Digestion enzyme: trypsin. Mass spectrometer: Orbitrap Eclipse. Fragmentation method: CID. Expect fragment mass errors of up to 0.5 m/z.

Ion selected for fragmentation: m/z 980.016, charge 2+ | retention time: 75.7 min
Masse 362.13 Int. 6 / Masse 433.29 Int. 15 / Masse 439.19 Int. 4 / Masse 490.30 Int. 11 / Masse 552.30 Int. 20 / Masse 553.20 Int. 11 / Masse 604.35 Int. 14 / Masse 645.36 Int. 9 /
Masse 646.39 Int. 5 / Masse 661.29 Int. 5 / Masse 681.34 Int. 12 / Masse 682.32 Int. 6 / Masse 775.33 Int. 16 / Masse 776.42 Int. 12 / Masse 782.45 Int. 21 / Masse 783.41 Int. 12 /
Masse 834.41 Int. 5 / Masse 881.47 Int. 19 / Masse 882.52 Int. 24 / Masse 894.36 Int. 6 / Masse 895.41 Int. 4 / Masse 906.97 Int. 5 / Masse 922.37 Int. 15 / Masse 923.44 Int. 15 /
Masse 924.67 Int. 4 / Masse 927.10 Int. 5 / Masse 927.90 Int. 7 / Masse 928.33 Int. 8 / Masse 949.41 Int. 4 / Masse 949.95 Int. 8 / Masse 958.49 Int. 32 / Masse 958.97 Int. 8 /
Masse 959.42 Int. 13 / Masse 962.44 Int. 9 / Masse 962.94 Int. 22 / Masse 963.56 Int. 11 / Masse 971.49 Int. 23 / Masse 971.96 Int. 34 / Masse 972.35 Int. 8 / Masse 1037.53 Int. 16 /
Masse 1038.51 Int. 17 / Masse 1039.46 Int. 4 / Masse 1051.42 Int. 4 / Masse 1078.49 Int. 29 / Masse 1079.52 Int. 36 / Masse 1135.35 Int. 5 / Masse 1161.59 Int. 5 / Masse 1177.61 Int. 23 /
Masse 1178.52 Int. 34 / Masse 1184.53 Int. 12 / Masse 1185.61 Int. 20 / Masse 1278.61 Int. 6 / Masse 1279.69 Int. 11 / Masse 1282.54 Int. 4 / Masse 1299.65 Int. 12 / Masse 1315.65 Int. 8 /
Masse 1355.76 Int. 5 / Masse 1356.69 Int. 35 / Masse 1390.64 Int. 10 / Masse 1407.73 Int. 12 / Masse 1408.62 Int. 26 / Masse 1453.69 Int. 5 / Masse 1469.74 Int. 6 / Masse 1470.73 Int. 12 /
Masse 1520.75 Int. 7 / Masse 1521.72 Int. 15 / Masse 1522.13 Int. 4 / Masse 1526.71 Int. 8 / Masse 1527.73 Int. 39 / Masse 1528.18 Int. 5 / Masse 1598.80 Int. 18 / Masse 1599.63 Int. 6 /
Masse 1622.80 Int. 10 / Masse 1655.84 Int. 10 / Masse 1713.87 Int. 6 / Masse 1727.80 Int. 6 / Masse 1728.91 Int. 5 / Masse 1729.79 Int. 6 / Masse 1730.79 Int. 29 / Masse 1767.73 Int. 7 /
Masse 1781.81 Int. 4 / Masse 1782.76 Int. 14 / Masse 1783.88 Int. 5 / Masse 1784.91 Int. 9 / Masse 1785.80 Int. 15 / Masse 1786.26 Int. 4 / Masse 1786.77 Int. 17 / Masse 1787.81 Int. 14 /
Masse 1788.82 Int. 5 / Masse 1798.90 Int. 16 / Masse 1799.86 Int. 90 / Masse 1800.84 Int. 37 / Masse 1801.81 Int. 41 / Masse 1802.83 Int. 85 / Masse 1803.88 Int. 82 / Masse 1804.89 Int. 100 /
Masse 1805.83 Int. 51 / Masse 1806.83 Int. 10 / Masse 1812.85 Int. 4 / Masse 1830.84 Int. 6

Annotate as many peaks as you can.
439.19 y3+ | 552.30 y4+ | 681.34 y5+ | 782.45 y6+ | 881.47 y7+ | 1037.53 y9+ | 1184.53 y10+ | 1355.76 y12+ | 1469.74 y13+ | 1526.71 y14+ | 362.13 b1+ | 433.29 b2+ | 490.30 b3+ | 604.35 b4+ | 661.29 b5+ | 775.33 b6+ | 922.37 b7+ | 1078.49 b9+ | 1177.61 b10+ | 1278.61 b11+ | 1407.73 b12+ | 1520.75 b13+ | 1784.91 b15+ | 963.56 y8-NH3+ | 962.44 b8-NH3+ | 1390.64 b12-NH3+ | 971.96 prec-NH3++ | 682.32 y5+ 13C | 783.41 y6+ 13C

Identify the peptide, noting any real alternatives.
[TMTpro]-GAGNGNFGVVTELTYR
Confidence: high, 99%

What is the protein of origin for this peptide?
FAD-linked oxidoreductase family (KY5_3818, A0A291QBF2), residues 242 to 257.

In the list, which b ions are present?
b1, b2, b3, b4, b5, b6, b7, b9, b10, b11, b12, b13 and b15.

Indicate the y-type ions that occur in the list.
y3, y4, y5, y6, y7, y9, y10, y12, y13 and y14.

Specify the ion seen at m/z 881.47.
It is y7+ at m/z 881.47: the last 7 residues (VTELTYR), charge 1+.